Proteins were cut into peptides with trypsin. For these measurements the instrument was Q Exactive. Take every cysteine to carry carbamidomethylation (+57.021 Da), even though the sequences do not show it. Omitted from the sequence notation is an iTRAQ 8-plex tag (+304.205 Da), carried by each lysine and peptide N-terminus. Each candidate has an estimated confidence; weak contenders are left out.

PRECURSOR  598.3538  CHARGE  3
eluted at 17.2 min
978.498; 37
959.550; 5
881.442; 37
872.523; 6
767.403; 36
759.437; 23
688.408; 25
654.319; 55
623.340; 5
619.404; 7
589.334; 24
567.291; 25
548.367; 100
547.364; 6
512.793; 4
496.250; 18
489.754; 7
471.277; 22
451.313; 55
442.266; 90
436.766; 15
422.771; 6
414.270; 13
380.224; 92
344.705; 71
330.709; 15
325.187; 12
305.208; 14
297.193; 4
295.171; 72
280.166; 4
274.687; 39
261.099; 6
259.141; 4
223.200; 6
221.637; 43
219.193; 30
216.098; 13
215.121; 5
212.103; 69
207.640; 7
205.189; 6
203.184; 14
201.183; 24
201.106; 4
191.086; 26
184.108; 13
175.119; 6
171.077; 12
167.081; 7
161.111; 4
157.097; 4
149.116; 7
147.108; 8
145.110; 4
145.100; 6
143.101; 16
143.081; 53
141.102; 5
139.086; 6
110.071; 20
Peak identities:
H immonium	110.071
internal TN	216.098
b1^2+	221.637
y2^2+	274.687
b2^2+	295.171
tag ion	305.208
b3^2+	344.705
b4^2+	380.224
a1	414.270
b5^2+	436.766
b1	442.266
y1	451.313
b6-H2O^2+	471.277
y2	548.367
b2	589.334
y3	619.404
b9^2+	623.340
b3	688.408
b4	759.437
b5	872.523
b6	959.550
Hits:
1) HFVALSTNAPK, secure, 99%
PTMs: only the fixed ones
Elemental formula: C68[13C]14H133N21[15N]2O21
Theoretical neutral mass: 1792.0457 Da
Error: -3.4 ppm
Backbone bonds with an ion: 9 of 10
Protein: Glucose-6-phosphate isomerase (Q6SXN2)